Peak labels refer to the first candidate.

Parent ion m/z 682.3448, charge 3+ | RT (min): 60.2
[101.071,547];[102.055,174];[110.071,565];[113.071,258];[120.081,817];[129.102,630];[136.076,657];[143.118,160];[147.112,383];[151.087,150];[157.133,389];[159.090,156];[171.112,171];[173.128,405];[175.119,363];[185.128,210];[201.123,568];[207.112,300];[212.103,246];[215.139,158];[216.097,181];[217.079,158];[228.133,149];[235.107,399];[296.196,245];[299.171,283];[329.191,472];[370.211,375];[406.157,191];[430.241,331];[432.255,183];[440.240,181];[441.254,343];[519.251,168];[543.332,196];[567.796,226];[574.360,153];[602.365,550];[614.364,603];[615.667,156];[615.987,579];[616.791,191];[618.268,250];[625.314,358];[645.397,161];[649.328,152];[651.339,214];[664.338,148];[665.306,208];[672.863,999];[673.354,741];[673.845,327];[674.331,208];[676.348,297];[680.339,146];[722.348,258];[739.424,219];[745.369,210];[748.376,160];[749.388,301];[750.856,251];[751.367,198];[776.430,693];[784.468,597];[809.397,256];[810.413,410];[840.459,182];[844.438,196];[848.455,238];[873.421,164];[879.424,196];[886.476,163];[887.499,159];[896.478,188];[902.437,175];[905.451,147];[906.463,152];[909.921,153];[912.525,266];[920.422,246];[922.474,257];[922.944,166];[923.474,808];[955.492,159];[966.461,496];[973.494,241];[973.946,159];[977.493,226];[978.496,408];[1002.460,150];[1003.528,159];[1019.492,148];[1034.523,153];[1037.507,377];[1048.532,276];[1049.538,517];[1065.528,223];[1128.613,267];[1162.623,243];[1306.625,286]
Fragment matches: 175.119 [y1 +R], 432.255 [y4 +GSI], 602.365 [y6 +GI], 739.424 [y7 +H], 370.211 [y7^2], 955.492 [y9 +SE], 840.459 [b7], 1003.528 [b8 +Y], 1306.625 [b11 +SSE], 722.348 [b12^2 +H], 750.856 [b13^2 +G], 879.424 [b16^2 +IGS], 676.348 [precursor-H2O^3], 102.055 [immonium E], 110.071 [immonium H], 136.076 [immonium Y]
Interpretation: LLDRNDLYSSEHGIGSIR, 0.90
Modifications: none; Theoretical neutral mass: 2044.0338 Da; Intensity explained: 16%; Residues the ladder does not order: L1-L7, S10-E11, G15-S16

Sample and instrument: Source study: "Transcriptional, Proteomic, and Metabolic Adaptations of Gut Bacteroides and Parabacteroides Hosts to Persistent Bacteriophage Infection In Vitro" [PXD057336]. Digestion of the proteins employed trypsin. Instrument and fragmentation method: Orbitrap Exploris 480, HCD.